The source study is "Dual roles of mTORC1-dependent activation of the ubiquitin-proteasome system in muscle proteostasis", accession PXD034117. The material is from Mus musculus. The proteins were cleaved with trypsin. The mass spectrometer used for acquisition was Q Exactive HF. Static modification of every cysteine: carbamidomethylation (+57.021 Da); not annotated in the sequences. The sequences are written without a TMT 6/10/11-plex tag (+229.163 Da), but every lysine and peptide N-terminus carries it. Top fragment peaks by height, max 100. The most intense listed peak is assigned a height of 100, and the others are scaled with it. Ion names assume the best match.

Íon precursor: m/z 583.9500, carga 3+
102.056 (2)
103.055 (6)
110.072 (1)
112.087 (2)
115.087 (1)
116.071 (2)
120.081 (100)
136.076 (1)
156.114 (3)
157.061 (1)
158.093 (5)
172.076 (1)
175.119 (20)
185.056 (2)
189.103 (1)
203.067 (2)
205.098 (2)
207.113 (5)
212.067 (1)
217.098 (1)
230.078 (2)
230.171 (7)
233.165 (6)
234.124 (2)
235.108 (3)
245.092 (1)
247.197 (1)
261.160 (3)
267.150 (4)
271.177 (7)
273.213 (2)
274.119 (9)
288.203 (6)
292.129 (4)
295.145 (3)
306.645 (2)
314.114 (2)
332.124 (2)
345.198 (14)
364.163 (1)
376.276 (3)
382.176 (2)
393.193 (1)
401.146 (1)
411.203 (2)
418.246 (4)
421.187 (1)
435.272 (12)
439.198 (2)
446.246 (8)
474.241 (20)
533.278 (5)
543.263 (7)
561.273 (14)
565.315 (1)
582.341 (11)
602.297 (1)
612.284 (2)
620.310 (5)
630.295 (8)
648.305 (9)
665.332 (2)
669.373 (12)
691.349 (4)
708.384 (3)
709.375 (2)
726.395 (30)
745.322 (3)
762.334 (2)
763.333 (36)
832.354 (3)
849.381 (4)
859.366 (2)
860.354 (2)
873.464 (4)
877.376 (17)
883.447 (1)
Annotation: 102.056 (Imm-E), 112.087 (Imm-R-NH3), 120.081 (Imm-F), 158.093 (y1-NH3), 175.119 (y1), 185.056 (int SD-H2O), 203.067 (int SD), 205.098 (int FG), 207.113 (int SF-CO), 217.098 (int SF-H2O), 230.078 (int DN), 230.171 (tag ion), 233.165 (int FL-CO), 235.108 (int SF), 261.160 (int FL), 267.150 (int FF-CO), 271.177 (y2-NH3), 274.119 (int FGS-H2O), 288.203 (y2), 292.129 (int FGS), 295.145 (int FF), 345.198 (b1), 382.176 (int SFF), 418.246 (y3-NH3), 435.272 (y3), 439.198 (int FGSF), 446.246 (a2), 474.241 (b2), 533.278 (a3), 543.263 (b3-H2O), 561.273 (b3), 565.315 (y4-NH3), 582.341 (y4), 620.310 (a4), 630.295 (b4-H2O), 648.305 (b4), 669.373 (y5), 708.384 (y6-H2O), 709.375 (y6-NH3), 726.395 (y6), 745.322 (b5-H2O), 763.333 (b5), 849.381 (a6), 859.366 (b6-H2O), 860.354 (b6-NH3), 873.464 (y7), 877.376 (b6)
Best candidate: DESSDNFGSFFLR 99%
Modified residues: only the fixed ones
Molecular formula: C75[13C]4H113N18[15N]O26
Theoretical neutral mass: 1748.8209 Da
Mass error: +4.2 ppm
Matched intensity: 89%
Cleavages seen: 12 of 12
Protein's organism: Mus musculus
Measured neutral mass: 1748.828 Da
Residues whose order the peaks leave open: none